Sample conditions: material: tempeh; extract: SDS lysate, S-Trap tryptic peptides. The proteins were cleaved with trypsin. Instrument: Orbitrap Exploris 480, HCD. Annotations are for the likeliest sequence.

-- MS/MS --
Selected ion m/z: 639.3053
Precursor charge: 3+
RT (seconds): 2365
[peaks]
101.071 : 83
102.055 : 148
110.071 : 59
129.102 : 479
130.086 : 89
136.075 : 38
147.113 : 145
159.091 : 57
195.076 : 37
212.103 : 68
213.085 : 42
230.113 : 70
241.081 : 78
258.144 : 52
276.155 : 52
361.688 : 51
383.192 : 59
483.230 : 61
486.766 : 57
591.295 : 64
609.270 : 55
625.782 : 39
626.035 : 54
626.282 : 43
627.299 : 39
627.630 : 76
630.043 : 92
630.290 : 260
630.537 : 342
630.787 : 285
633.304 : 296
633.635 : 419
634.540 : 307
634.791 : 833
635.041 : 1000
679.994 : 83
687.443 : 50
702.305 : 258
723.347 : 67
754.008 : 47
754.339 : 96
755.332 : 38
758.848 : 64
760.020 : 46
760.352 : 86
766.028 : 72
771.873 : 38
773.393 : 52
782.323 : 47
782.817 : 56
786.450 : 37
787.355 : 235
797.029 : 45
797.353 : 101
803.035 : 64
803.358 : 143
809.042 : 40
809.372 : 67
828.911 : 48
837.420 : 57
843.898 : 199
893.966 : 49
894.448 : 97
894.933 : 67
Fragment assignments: 633.635 parent-H2O+++ M+1; 633.304 parent-H2O+++; 702.305 y11++; 787.355 y13++; 843.898 y14++; 102.055 Imm-E; 101.071 a1+; 230.113 b2+; 212.103 b2-H2O+; 591.295 y4-NH3+; 758.848 y12++; 483.230 y7++; 383.192 b4-NH3+; 110.071 Imm-H; 609.270 y9++; 361.688 y5++; 213.085 b2-NH3+; 136.075 Imm-Y
Candidate: QTLGLGEHDQDNRRNY
Match confidence: 0.90
Mass error: +0.4 ppm
Residues whose order the peaks leave open: Q1-T2, G6-E7, H8-D9, Q10-D11, N12-Y16